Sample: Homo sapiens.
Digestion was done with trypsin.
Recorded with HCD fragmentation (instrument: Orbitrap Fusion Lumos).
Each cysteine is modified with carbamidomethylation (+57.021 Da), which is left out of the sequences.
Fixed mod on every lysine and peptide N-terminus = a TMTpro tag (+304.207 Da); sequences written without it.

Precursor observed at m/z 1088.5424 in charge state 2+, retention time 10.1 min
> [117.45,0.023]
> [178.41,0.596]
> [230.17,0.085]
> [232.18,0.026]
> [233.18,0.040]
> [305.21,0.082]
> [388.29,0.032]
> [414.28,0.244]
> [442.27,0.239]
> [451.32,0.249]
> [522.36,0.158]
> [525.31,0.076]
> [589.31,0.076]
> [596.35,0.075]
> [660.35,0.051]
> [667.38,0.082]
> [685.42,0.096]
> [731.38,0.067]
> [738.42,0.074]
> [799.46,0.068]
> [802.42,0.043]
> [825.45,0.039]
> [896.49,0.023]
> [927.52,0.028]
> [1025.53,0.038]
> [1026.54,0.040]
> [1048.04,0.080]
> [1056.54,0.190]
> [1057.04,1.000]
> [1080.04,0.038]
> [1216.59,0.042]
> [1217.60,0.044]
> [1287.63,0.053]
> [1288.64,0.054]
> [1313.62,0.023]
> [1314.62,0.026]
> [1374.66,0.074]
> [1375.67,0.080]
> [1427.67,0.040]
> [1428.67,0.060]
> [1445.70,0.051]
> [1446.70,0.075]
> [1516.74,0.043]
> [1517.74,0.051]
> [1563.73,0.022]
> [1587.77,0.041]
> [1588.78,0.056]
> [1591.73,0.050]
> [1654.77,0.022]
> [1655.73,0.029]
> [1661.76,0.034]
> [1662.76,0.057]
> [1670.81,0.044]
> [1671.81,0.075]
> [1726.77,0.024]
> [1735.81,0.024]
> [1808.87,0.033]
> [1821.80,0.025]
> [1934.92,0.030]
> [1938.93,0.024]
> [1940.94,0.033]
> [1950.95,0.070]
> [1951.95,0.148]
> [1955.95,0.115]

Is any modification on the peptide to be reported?
Yes (oxidation on M2).

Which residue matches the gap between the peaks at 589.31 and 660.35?
A difference of 71.04 is observed; it matches alanine (A), residue mass 71.04.

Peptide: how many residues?
Residue count: 14.

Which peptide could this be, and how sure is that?
HM(+15.99)AAASAECQNYAK 0.99

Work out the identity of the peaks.
451.32 y1; 522.36 y2; 685.42 y3; 799.46 y4; 927.52 y5; 1216.59 y7; 1287.63 y8; 1374.66 y9; 1445.70 y10; 1516.74 y11; 1587.77 y12; 442.27 b1; 589.31 b2; 660.35 b3; 731.38 b4; 802.42 b5; 1428.67 y10-NH3; 1670.81 y13-CH4SO; 525.31 b2-CH4SO; 596.35 b3-CH4SO; 667.38 b4-CH4SO; 738.42 b5-CH4SO; 825.45 b6-CH4SO; 896.49 b7-CH4SO; 1025.53 b8-CH4SO; 1313.62 b10-CH4SO; 1427.67 b11-CH4SO; 1661.76 b13-CH4SO; 414.28 a1; 1056.54 precursor-CH4SO++; 1080.04 precursor-NH3++; 305.21 whole tag; 1026.54 b8-CH4SO M+1; 1217.60 y7 M+1; 1288.64 y8 M+1; 1314.62 b10-CH4SO M+1; 1375.67 y9 M+1; 1446.70 y10 M+1; 1517.74 y11 M+1; 1588.78 y12 M+1; 1662.76 b13-CH4SO M+1; 1671.81 y13-CH4SO M+1

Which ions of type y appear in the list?
y1, y2, y3, y4, y5, y7, y8, y9, y10, y11 and y12.

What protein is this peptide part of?
Ribosome-binding protein 1 (RRBP1, Q9P2E9), residues 1208 to 1221.